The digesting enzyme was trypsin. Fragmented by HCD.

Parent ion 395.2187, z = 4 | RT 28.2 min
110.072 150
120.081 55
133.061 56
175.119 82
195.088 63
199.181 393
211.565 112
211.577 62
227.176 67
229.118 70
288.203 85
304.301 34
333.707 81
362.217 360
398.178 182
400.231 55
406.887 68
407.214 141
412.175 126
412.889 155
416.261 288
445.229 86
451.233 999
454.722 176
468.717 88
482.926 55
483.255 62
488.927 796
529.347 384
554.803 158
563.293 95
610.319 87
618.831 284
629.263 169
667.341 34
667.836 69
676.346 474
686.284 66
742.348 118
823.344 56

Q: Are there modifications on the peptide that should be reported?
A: None to report.

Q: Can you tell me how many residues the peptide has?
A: Peptide length = 13 residues.

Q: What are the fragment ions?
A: 451.233 -> y11+++; 488.927 -> y12+++; 676.346 -> y11++; 199.181 -> a2; 529.347 -> y4; 362.217 -> y6++; 416.261 -> y3; 618.831 -> y10++; 554.803 -> y9++; 412.889 -> y10+++; 110.072 -> imm H; 610.319 -> y10-NH3++; 288.203 -> y2; 175.119 -> y1; 333.707 -> y5++; 229.118 -> internal-LD; 667.836 -> y11-NH3++; 227.176 -> b2; 195.088 -> internal-GH; 667.341 -> y11-H2O++

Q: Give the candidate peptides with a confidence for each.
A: LLDQNRDGHLQLR
Est. probability: 0.99

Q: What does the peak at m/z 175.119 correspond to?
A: m/z 175.119 is assigned as y1, that is, the last residue (R), charge 1+.

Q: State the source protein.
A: Transmembrane prolyl 4-hydroxylase (P4HTM, Q9NXG6), residues 196 to 208.

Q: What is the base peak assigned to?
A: The annotation at m/z 451.233 is y11+++, which stands for the last 11 residues (DQNRDGHLQLR), charge 3+.

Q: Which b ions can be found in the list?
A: b2.